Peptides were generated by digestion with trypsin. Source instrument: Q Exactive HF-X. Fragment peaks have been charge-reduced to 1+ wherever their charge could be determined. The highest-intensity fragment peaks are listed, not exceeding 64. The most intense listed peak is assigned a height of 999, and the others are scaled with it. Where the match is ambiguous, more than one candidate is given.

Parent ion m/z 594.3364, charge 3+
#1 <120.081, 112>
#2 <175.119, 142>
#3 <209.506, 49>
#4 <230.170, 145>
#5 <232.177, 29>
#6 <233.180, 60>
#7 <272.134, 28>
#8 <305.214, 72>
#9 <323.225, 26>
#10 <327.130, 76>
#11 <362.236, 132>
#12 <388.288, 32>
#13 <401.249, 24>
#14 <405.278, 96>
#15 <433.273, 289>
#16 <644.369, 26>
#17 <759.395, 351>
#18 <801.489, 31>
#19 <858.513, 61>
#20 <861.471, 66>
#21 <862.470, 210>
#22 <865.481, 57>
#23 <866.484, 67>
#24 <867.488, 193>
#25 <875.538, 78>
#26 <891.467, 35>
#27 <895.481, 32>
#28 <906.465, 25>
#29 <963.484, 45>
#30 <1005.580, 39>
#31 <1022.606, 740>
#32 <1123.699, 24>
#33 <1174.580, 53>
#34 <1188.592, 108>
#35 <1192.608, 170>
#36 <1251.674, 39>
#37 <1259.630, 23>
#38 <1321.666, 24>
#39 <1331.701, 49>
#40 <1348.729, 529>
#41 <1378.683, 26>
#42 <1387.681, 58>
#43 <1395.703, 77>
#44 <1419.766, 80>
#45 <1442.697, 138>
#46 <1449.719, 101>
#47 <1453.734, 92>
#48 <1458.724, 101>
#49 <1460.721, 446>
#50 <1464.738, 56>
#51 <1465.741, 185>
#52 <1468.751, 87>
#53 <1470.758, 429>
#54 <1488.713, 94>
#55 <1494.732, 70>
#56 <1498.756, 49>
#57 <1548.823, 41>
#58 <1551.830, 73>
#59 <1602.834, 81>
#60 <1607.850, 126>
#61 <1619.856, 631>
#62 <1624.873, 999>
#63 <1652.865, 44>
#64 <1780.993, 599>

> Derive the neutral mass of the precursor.
Mass (neutral) 1779.987 Da, computed as (m/z − 1.00728) × 3.

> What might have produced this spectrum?
[TMTpro]-GAPGGDFGPNK[TMTpro]R (0.99)

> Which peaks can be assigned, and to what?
[(120.081, "Imm-F"), (175.119, "y1+"), (305.214, "intact tag"), (327.130, "int(PGGD)"), (362.236, "b1+"), (401.249, "y4-NH3++"), (405.278, "a2+"), (433.273, "b2+"), (644.369, "b5+"), (759.395, "b6+"), (801.489, "y4-NH3+"), (858.513, "y5-NH3+"), (875.538, "y5+"), (906.465, "b7+"), (963.484, "b8+"), (1005.580, "y6-NH3+"), (1022.606, "y6+"), (1174.580, "b10+"), (1251.674, "y9+"), (1331.701, "y10-NH3+"), (1348.729, "y10+"), (1419.766, "y11+"), (1780.993, "precursor+")]

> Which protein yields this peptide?
Non-POU domain-containing octamer-binding protein (NONO, A0A9F2QWE0), residues 370 to 381.

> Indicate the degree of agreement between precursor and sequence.
The error is -0.2 ppm relative to the theoretical m/z of 594.3365.

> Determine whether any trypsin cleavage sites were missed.
1, on the C-terminal side of K11.

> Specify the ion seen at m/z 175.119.
The m/z 175.119 peak is y1+, meaning the last residue (R), charge 1+.